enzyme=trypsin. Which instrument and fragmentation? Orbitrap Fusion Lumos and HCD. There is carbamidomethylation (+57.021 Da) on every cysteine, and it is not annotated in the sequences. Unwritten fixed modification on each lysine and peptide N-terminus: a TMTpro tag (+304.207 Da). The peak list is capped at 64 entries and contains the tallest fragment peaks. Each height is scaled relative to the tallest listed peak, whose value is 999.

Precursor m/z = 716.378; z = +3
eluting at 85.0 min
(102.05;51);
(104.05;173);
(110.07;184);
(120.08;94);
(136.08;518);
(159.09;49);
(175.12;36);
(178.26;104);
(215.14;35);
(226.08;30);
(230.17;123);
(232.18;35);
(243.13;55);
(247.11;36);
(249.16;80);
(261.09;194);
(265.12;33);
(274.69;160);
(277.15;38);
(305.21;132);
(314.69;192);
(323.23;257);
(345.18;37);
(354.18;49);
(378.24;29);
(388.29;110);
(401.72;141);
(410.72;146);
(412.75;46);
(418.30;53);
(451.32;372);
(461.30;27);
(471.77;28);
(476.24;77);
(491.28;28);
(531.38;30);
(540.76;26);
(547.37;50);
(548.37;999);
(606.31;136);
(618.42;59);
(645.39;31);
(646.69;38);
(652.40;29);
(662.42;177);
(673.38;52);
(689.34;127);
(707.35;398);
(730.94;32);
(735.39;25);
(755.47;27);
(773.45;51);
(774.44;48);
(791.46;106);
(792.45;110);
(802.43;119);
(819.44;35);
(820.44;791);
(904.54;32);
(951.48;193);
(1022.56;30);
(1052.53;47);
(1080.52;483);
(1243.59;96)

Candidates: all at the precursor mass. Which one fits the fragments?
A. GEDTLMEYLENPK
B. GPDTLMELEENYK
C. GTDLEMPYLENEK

Answer: A (GEDTLMEYLENPK). The counts of b and y ions that match are 13 for A, 1 for B and 3 for C.

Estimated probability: 0.99
Peak assignments: imm E at 102.05; imm M at 104.05; imm Y at 136.08; int(TL) at 215.14; int(LE) at 243.13; int(YL-CO) at 249.16; int(ME) at 261.09; y2++ at 274.69; int(YL) at 277.15; cleaved tag at 305.21; y1+ at 451.32; b2+ at 491.28; y2+ at 548.37; b3+ at 606.31; y3-NH3+ at 645.39; y3+ at 662.42; b4-H2O+ at 689.34; b4+ at 707.35; y4-H2O+ at 773.45; y4-NH3+ at 774.44; y4+ at 791.46; a5+ at 792.45; b5-H2O+ at 802.43; b5+ at 820.44; y5+ at 904.54; b6+ at 951.48; a7+ at 1052.53; b7+ at 1080.52; b8+ at 1243.59